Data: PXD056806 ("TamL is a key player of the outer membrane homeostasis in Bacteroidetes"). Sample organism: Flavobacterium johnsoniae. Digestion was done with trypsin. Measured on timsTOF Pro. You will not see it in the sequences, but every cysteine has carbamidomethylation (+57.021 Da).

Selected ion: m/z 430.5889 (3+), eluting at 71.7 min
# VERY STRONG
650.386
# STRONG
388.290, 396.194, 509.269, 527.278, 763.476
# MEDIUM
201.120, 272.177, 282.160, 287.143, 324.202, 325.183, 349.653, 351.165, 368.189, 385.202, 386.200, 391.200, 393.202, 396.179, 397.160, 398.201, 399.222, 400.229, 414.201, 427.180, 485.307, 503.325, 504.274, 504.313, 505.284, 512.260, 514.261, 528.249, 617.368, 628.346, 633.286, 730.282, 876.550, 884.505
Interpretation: QLGDILFDKLK
Match probability: 99%
PTMs: none; Calculated monoisotopic mass: 1288.7391 Da; Bonds covered: 5 of 10; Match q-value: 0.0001; From protein: DNA polymerase I (polA, A0A1J7CBA3); Protein's organism: Flavobacterium johnsoniae; Observed mass: 1288.745 Da; Residues the ladder does not order: Q1-D4, K9-K11
Explained peaks:
m/z 650.386: y5
m/z 527.278: b5
m/z 396.194: b4-H2O
m/z 509.269: b5-H2O
m/z 388.290: y3
m/z 763.476: y6
m/z 391.200: int(FDK)
m/z 414.201: b4
m/z 503.325: y4
m/z 485.307: y4-H2O
m/z 876.550: y7
m/z 386.200: a4
m/z 399.222: int(LGDI)